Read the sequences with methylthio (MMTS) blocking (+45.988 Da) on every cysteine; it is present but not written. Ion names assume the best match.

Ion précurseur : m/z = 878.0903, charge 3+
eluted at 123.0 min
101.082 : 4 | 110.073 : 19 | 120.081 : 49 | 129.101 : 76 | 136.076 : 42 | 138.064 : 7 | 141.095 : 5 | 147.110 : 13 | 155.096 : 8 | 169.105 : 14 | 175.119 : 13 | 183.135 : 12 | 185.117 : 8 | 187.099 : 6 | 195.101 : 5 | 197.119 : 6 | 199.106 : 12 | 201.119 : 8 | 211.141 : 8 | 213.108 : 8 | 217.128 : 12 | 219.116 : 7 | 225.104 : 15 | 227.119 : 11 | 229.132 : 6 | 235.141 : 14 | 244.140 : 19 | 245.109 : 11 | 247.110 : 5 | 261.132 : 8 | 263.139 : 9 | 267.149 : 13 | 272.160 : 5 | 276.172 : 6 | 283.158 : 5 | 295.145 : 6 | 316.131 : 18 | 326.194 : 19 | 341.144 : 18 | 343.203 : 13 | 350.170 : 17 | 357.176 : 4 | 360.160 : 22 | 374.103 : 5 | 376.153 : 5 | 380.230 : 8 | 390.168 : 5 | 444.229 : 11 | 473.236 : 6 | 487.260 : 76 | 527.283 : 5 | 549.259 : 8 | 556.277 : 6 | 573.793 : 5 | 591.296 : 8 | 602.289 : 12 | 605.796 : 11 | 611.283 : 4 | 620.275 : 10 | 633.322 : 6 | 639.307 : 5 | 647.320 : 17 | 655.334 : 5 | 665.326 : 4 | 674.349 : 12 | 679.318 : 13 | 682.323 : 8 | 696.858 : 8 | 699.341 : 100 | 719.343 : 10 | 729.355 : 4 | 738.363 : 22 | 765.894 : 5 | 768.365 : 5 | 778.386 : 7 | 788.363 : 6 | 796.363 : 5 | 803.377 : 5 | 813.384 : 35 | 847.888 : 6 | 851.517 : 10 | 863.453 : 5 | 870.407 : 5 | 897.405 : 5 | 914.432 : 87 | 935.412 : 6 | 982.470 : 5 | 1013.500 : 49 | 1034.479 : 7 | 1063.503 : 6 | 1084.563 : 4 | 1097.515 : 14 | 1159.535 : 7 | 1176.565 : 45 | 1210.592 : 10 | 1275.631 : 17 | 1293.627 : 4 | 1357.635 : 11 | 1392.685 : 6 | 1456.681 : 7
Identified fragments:
ion	m/z
y(7)	699.34
y(9)	914.43
y(5)	487.26
y(10)	1013.50
imm(F)	120.08
y(11)	1176.57
imm(Y)	136.08
y(8)	813.38
b(6)	738.36
internal-PAM[+15.9949]	316.13
y(12)	1275.63
y(7)++	350.17
internal-VY-CO	235.14
b(9)	1097.52
y(1)	175.12
a(2)	267.15
b(11)++	679.32
y(6)	602.29
b(11)	1357.64
b(10)++	605.80
internal-KPAM[+15.9949]	444.23
b(10)	1210.59
internal-PFDLM[+15.9949]	620.28
internal-PFDLM[+15.9949]V	719.34
internal-VY	263.14
y(7)-NH3	682.32
b(9)++	549.26
y(11)-NH3	1159.54
internal-M[+15.9949]V-CO	219.12
b(12)	1456.68
y(2)-NH3	229.13
internal-FK	276.17
internal-PFDL	473.24
b(2)	295.15
y(8)-NH3	796.36
internal-DLM[+15.9949]	376.15
y(9)-NH3	897.41
internal-M[+15.9949]V	247.11
b(11)-CH4SO	1293.63
Proposed peptide: FFKPAM[+15.9949]PFDLM[+15.9949]VYVTNPDGSPAR (99%)
Elemental formula: C121H178N28O34S2
Intensity explained: 58%
Bond coverage: 13 of 22
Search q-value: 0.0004
From protein: Complement C3 (C3, Q2UVX4)
Location: 362-384
Protein's organism: Bos taurus
Observed mass: 2631.249 Da
Stretches of unproven order: K3-M6, P7-D9, G19-A22

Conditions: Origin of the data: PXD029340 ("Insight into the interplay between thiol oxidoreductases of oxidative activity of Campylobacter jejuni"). The sample originates from Campylobacter jejuni subsp. jejuni 81116. Recorded for this sample: strain: 81116; genome: CP000814; material: cells; extract: periplasmic proteins (osmotic shock, TCA precipitation); medium: BHI with 5% fetal bovine serum; time: 16-18 h; setting: microaerobic, 37 °C. The sample was digested using trypsin. Recorded on Q Exactive.